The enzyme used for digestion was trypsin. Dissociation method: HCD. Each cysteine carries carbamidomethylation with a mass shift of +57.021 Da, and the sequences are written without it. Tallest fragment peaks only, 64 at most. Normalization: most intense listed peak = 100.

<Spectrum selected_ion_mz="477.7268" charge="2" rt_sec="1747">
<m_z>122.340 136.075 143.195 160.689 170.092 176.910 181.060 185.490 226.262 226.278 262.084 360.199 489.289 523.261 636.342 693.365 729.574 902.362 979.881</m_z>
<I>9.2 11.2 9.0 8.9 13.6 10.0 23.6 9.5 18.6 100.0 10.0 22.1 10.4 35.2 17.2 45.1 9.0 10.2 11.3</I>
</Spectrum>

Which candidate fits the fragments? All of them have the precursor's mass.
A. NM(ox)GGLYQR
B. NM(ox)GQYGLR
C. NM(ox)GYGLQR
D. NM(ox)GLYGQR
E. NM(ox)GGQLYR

Choose D, NM(ox)GLYGQR. Totals of matched b and y ions: 3 for A, 3 for B, 3 for C, 5 for D and 3 for E.

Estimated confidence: 0.99
Ions assigned: 360.199 y3, 523.261 y4, 636.342 y5, 693.365 y6, 262.084 b2, 136.075 imm. Y